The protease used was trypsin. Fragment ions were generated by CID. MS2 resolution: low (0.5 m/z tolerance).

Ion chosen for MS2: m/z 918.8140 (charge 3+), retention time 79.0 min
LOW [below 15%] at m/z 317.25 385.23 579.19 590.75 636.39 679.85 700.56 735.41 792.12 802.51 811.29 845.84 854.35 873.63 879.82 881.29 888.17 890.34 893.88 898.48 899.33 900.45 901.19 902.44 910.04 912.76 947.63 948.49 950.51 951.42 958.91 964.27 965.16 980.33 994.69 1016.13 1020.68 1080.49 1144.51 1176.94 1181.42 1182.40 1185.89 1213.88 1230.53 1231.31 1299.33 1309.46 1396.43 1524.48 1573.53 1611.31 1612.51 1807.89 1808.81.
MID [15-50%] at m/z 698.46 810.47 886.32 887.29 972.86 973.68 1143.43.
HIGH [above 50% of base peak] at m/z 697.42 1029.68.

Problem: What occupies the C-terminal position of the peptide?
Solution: R = arginine.

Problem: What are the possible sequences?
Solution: [TMT6plex]-SVYGVTDETQSQSPVHIPSQPIR (very strong, 99%)

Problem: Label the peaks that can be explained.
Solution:
317.25 b1
385.23 y3
579.19 b3
636.39 b4
679.85 y12++
697.42 y6
698.46 y6 isotope
735.41 b5
810.47 y7
811.29 y7 isotope
845.84 b14-H2O++
947.63 y8
948.49 y8 isotope
951.42 b7
972.86 b16++
1029.68 b17++
1080.49 b8
1143.43 y10
1144.51 y10 isotope
1181.42 b9
1182.40 b9 isotope
1185.89 b20++
1230.53 y11
1309.46 b10
1396.43 b11
1524.48 b12
1807.89 b15
1808.81 b15 isotope

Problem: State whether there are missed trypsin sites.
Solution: None present.

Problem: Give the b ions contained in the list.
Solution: b1, b3, b4, b5, b7, b8, b9, b10, b11, b12, b15, b16, b17 and b20.

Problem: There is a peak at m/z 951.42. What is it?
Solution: The ion observed at m/z 951.42 is b7. It represents the first 7 residues (SVYGVTD), charge 1+.